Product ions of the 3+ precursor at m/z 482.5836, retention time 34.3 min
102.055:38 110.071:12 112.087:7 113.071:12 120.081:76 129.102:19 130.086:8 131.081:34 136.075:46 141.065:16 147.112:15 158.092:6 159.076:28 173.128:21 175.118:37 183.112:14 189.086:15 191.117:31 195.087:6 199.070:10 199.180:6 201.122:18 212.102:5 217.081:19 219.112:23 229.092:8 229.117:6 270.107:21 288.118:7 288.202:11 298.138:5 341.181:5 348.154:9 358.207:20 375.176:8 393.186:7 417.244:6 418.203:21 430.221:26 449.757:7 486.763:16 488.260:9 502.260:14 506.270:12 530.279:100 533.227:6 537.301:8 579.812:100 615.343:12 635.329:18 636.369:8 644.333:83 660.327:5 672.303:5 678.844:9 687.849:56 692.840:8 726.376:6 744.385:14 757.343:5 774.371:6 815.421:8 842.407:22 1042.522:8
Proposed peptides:
- ASEVSIGIRDNER | 0.99
Modifications: none | Formula: C58H100N20O23 | Theoretical neutral mass: 1444.7270 Da | Precursor error: +1.3 ppm | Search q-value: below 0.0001 | Source protein: Scinderin like b (scinlb, A0A671XT38) | Protein positions: 237-249 | Species: Sparus aurata | Residues whose order the peaks leave open: G7-R9, N11-E12
Peaks accounted for:
* 102.055 = immonium E
* 112.087 = immonium R-NH3
* 131.081 = a2
* 141.065 = b2-H2O
* 158.092 = y1-NH3
* 159.076 = b2
* 173.128 = int(SI-CO)
* 175.118 = y1
* 183.112 = int(SI-H2O)
* 189.086 = int(SE-CO)
* 199.070 = int(SE-H2O)
* 201.122 = int(SI)
* 217.081 = int(SE)
* 229.117 = int(EV)
* 270.107 = b3-H2O
* 288.118 = b3
* 418.203 = y3
* 430.221 = y7(2+)
* 486.763 = y8(2+)
* 530.279 = y9(2+)
* 533.227 = y4
* 579.812 = y10(2+)
* 635.329 = y11-H2O(2+)
* 672.303 = y5-NH3
* 678.844 = y12-H2O(2+)
* 687.849 = y12(2+)
* 842.407 = y7-NH3
* 1042.522 = y9-NH3

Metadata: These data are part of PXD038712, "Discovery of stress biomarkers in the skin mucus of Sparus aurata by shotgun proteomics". organism=Sparus aurata. Recorded for this sample: material: skin mucus; treatment: hypoxia. Proteins were cut into peptides with trypsin. What were the spectra measured on? Q Exactive.